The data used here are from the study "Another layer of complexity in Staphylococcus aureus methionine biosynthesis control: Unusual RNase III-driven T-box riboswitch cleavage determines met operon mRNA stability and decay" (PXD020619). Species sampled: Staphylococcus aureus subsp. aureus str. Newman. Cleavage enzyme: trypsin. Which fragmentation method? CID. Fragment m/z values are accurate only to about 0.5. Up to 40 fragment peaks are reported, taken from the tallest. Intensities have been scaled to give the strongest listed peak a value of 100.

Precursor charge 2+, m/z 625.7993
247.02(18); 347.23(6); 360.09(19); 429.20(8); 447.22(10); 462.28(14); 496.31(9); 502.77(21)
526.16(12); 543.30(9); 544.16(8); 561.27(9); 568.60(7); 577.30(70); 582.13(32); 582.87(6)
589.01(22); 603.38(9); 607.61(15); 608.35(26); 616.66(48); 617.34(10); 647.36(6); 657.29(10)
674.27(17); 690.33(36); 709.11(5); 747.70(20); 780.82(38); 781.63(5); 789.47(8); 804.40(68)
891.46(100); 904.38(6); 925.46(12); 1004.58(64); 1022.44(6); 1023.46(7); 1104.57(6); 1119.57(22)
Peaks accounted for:
m/z 347.23: y(3)
m/z 462.28: y(4)
m/z 577.30: y(5)
m/z 690.33: y(6)
m/z 804.40: y(7)
m/z 891.46: y(8)
m/z 1004.58: y(9)
m/z 502.77: y(9) 2+
m/z 1119.57: y(10)
m/z 247.02: b(2)
m/z 360.09: b(3)
m/z 447.22: b(4)
m/z 561.27: b(5)
m/z 674.27: b(6)
m/z 789.47: b(7)
m/z 904.38: b(8)
m/z 1104.57: b(10)
m/z 429.20: b(4)-H2O
m/z 543.30: b(5)-H2O
m/z 657.29: b(6)-NH3
m/z 616.66: p-H2O 2+
Best candidate: MDLSNIDDTVK
ID confidence: very high, 99%
Formula: C51H87N13O21S
Calculated monoisotopic mass: 1249.5860 Da
Precursor error: -1.6 ppm
Backbone bonds with an ion: 9 of 10
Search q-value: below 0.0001
From protein: D-3-phosphoglycerate dehydrogenase (serA, A0A0H3KDB7)
Species: Staphylococcus aureus
Order not shown by the fragments: T9-V10